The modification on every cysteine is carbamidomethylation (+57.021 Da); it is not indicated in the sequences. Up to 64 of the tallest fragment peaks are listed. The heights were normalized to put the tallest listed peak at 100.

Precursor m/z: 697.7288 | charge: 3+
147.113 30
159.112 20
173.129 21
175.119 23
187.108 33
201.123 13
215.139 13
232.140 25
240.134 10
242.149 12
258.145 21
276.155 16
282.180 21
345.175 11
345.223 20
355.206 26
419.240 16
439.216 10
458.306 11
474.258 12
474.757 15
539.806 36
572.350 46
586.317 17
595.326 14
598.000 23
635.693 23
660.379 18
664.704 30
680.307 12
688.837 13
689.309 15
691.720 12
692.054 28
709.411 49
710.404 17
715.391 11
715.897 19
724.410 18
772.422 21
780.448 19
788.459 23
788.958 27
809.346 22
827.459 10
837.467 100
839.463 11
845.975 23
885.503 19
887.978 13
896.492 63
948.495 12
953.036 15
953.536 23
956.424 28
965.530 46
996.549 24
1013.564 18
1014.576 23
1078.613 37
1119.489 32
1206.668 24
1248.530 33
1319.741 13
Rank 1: VSITDKQIQLQGAHNIIGR
Match confidence: near certain, 99%
Modified residues: none | Formula: C90H155N29O28 | Calculated monoisotopic mass: 2090.1596 Da | Precursor mass error: +2.4 ppm | Intensity explained: 76% | Cleavages seen: 18 of 18 | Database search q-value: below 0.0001 | Protein's organism: Nasonia vitripennis | Order taken from the database: none
Peak annotations:
- a2, 159.112
- int. SI-CO, 173.129
- y1, 175.119
- b2, 187.108
- int. SI, 201.123
- int. IT, 215.139
- y2, 232.140
- int. QI, 242.149
- b3-H2O, 282.180
- int. TDK, 345.175
- y3, 345.223
- y6^2, 355.206
- y8^2, 419.240
- y4, 458.306
- y9-NH3^2, 474.757
- y10^2, 539.806
- y5, 572.350
- y11-NH3^2, 595.326
- y16^3, 598.000
- y17^3, 635.693
- y12^2, 660.379
- y18^3, 664.704
- precursor-H2O^3, 691.720
- precursor-NH3^3, 692.054
- y6, 709.411
- y13-NH3^2, 715.897
- y13^2, 724.410
- b7, 772.422
- y7, 780.448
- y14^2, 788.459
- y14^2+i, 788.958
- y8, 837.467
- y15^2, 845.975
- b8, 885.503
- y16-NH3^2, 887.978
- y16^2, 896.492
- y9-NH3, 948.495
- y17^2, 953.036
- y17^2+i, 953.536
- y9, 965.530
- y18^2, 996.549
- b9, 1013.564
- y10, 1078.613
- y11, 1206.668
- y12, 1319.741

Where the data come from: The biological source of the sample is Nasonia vitripennis. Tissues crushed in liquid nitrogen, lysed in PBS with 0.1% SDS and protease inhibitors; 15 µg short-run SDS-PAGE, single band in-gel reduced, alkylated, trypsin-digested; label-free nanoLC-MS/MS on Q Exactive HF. For digestion, trypsin was used. Data acquired on Q Exactive HF.